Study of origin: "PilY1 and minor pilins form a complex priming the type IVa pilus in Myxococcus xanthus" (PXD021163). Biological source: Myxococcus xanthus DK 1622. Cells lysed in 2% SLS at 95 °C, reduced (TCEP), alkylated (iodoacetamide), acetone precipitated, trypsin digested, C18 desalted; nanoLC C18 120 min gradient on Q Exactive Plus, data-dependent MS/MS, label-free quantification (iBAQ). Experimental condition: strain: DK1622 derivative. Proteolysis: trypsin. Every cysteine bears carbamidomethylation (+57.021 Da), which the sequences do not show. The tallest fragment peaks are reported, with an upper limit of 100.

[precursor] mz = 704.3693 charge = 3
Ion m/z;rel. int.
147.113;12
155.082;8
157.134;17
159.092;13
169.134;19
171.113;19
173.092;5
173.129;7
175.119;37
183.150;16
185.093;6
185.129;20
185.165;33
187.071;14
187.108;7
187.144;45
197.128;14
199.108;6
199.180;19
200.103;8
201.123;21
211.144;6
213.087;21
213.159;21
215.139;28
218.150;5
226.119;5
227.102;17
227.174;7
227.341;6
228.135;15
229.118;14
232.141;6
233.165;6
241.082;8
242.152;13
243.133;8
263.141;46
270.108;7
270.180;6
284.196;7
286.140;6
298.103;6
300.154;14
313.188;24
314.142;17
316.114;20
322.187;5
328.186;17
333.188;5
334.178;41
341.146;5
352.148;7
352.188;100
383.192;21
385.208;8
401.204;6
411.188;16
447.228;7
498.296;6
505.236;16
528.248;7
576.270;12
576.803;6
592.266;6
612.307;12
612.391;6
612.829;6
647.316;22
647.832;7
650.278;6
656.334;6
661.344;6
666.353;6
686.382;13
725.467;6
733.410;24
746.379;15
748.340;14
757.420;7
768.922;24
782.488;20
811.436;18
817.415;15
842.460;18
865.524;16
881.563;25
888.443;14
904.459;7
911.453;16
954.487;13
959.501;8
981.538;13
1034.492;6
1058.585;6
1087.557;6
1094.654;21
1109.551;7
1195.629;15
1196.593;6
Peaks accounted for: 175.12 (y(1)), 333.19 (y(3)), 505.24 (y(5)), 576.27 (y(6)), 647.32 (y(7)), 746.38 (y(8)), 817.42 (y(9)), 888.44 (y(10)), 959.50 (y(11)), 1087.56 (y(12)), 187.07 (b(2)), 911.45 (b(9)), 576.80 (b(11)²⁺), 647.83 (b(13)²⁺), 954.49 (y(20)-NH3²⁺), 447.23 (b(9)-H2O²⁺)
Sequence: DARPDAATLLQAAAVAAGDASR
Posterior probability: 99%
Formula: C87H147N29O32 | Calculated monoisotopic mass: 2110.0767 Da | Explained intensity: 15% | Cleavages seen: 12 of 21 | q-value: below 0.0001 | Protein's organism: Myxococcus xanthus | Order not fixed by the main ion series: D1-A2, R3-L9, G18-D19, A20-S21